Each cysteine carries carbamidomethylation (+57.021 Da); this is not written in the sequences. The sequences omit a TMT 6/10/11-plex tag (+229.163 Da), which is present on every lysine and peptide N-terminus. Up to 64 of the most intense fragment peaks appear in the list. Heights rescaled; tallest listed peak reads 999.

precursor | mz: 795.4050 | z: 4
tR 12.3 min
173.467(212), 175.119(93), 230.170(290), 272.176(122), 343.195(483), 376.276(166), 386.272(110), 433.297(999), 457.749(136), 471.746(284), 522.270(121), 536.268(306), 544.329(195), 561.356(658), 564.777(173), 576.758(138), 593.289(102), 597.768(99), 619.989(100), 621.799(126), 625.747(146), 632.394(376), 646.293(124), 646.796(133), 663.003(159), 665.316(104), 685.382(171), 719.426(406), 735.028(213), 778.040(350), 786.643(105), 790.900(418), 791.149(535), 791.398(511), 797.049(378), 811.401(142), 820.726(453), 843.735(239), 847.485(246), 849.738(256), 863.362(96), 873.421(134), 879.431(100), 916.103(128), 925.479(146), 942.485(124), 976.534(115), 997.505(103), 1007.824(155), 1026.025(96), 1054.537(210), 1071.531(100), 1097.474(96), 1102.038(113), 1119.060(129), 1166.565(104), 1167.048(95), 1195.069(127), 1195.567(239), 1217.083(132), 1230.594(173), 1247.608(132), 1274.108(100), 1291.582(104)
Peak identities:
| m/z | ion |
|---|---|
| 376.276 | y1 +K |
| 433.297 | y2 +G |
| 561.356 | y3 +Q |
| 632.394 | y4 +A |
| 719.426 | y5 +S |
| 847.485 | y7 +GA |
| 976.534 | y8 +E |
| 925.479 | y14++ |
| 1026.025 | y17++ +GGS |
| 1054.537 | y18++ +G |
| 1119.060 | y19++ +E |
| 1247.608 | y22++ +AGE |
| 386.272 | b1 +R |
| 685.382 | b4 +PSD |
| 343.195 | b4++ |
| 942.485 | b7 +AGE |
| 471.746 | b7++ |
| 1071.531 | b8 +E |
| 536.268 | b8++ |
| 564.777 | b9++ +G |
| 593.289 | b10++ +G |
| 621.799 | b11++ +G |
| 665.316 | b12++ +S |
| 619.989 | b15+++ +GNK |
| 663.003 | b16+++ +E |
| 1102.038 | b18++ +SE |
| 735.028 | b18+++ |
| 1166.565 | b19++ +E |
| 778.040 | b19+++ |
| 1195.069 | b20++ +G |
| 797.049 | b20+++ |
| 1230.594 | b21++ +A |
| 820.726 | b21+++ |
| 1274.108 | b22++ +S |
| 849.738 | b22+++ |
| 873.421 | b23+++ +A |
| 916.103 | b24+++ +Q |
| 544.329 | y3-NH3 |
| 790.900 | p-H2O++++ |
| 791.149 | p-NH3++++ |
| 230.170 | whole tag |
| 791.398 | p-NH3++++ M+1 |
| 1195.567 | b20++ M+1 |
Candidate: RPSDAGEEGGGSGNKESEEGASAQGK
Est. probability: 0.99
Modified residues: only the fixed ones
Intensity explained: 80%
Backbone bonds with an ion: 18 of 25
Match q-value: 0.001
Protein match: Protein-lysine N-methyltransferase EFM4 (EFM4, G0S6J0)
Residues: 885-910
Precursor neutral mass: 3177.591 Da

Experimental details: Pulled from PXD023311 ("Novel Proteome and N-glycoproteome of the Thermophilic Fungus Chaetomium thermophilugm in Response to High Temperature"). The origin of the sample is Thermochaetoides thermophila. The sample: strain: CGMCC 3.17990; material: mycelium; medium: CCM medium; time: 3 days growth; temperature: 30, 50 and 55 °C mixed in one TMT set; fraction: 2. Enzyme: trypsin. Instrument: Q Exactive Plus (fragmentation by HCD).